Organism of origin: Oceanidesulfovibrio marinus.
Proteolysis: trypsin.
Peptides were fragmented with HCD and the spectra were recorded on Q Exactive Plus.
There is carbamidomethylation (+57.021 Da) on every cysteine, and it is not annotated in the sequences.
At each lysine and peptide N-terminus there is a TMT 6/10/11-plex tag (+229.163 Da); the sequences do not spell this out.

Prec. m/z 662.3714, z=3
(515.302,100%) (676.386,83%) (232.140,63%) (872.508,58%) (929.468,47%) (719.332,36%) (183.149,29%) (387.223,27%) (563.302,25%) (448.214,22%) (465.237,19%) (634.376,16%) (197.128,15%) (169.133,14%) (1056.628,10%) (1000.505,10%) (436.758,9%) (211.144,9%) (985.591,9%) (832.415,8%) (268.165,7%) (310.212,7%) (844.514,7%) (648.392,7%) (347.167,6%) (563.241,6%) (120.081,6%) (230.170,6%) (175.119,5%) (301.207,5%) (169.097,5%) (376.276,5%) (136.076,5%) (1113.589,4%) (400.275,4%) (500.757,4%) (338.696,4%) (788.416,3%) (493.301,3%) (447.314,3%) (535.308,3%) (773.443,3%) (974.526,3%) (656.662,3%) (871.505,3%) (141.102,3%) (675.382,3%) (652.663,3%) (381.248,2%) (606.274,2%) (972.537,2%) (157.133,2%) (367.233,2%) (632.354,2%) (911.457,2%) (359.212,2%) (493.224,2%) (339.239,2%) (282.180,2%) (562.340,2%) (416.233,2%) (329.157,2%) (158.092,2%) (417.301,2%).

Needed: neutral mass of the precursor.
1984.092 Da, i.e. (m/z − 1.00728) × 3.

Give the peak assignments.
676.39: b4
232.14: y2
872.51: b6
929.47: y9
719.33: y7
183.15: internal IP-CO
563.30: b3
448.21: y4
465.24: y9^2+
197.13: internal PV
169.13: internal PV-CO
1056.63: b8
1000.51: y10
211.14: internal IP
985.59: b7
832.42: y8
268.17: internal PIG
310.21: internal IPV
844.51: a6
648.39: a4
347.17: y3
563.24: y5
120.08: Imm-F
230.17: tag ion
175.12: y1
169.10: internal AP
1113.59: y11
500.76: y10^2+
535.31: a3
773.44: b5
141.10: internal AP-CO
381.25: internal PVIA
367.23: internal PIGV
911.46: y9-H2O
359.21: b1
282.18: internal IAP
416.23: b2
329.16: y3-H2O
158.09: y1-NH3

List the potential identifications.
1. EGFIPVIAPIGVDTN[+0.9840]GR (0.99)

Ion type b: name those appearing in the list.
b1, b2, b3, b4, b5, b6, b7 and b8.

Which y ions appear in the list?
y1, y2, y3, y4, y5, y7, y8, y9, y10 and y11.